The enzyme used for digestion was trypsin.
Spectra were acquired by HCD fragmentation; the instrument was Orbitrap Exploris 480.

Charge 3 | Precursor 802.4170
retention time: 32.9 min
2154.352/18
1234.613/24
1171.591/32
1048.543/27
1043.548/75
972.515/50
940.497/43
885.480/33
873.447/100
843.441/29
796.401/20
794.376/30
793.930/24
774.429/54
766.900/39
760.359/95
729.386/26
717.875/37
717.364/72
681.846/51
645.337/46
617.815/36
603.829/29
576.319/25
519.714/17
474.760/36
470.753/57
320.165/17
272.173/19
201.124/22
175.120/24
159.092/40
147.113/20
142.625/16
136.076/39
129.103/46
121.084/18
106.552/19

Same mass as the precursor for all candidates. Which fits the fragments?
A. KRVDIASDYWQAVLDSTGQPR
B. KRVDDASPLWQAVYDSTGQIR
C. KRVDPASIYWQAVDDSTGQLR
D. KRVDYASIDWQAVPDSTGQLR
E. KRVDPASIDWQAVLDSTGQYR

Choice A, KRVDIASDYWQAVLDSTGQPR. A count of matched b and y ions gives 14 for A, 1 for B, 1 for C, 11 for D and 1 for E.

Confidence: 99%
Fragment ions: 136.076: imm. Y, 159.092: imm. W, 175.120: y1, 272.173: y2, 617.815: b10++, 645.337: y6, 681.846: b11++, 717.364: b12++, 760.359: y7, 766.900: b13++, 796.401: p-H2O+++, 873.447: y8, 885.480: b8, 972.515: y9, 1043.548: y10, 1048.543: b9, 1234.613: b10